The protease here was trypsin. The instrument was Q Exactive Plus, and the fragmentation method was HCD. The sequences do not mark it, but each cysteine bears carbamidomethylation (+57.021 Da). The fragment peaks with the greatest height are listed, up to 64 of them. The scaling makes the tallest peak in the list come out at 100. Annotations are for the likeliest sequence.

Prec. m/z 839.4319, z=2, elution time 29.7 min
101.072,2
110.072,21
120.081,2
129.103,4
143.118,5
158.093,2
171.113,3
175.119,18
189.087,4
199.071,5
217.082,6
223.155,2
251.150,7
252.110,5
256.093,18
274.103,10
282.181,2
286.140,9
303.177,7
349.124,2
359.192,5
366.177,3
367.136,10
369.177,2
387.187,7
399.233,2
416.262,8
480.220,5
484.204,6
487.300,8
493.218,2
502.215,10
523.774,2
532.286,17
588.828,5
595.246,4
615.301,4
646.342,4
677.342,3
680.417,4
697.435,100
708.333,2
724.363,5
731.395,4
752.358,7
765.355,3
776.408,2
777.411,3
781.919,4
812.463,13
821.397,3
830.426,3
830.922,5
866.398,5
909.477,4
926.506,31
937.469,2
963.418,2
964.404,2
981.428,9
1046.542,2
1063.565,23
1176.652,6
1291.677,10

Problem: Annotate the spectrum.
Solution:
101.072: imm. Q
110.072: imm. H
143.118: int GI-CO
158.093: y1-NH3
171.113: int GI
175.119: y1
189.087: a2
199.071: b2-H2O
217.082: b2
223.155: int LH-CO
251.150: int LH
252.110: int HN
256.093: b3-H2O
274.103: b3
282.181: int PLA
286.140: int GID
303.177: y2
359.192: a4
366.177: int DLH
367.136: int HND
369.177: b4-H2O
387.187: b4
399.233: y3-NH3
416.262: y3
480.220: int DLHN
484.204: b5-H2O
487.300: y4
502.215: b5
523.774: y9-NH3++
532.286: y9++
588.828: y10++
615.301: b6
646.342: y11++
697.435: y6
724.363: a7
731.395: y13++
752.358: b7
781.919: y14++
812.463: y7
830.426: precursor-H2O++
830.922: precursor-NH3++
866.398: b8
909.477: y8-NH3
926.506: y8
963.418: b9-H2O
964.404: b9-NH3
981.428: b9
1046.542: y9-NH3
1063.565: y9
1176.652: y10
1291.677: y11

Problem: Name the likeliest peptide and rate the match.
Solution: {"DTGIDLHNDPLALQR": "very high"}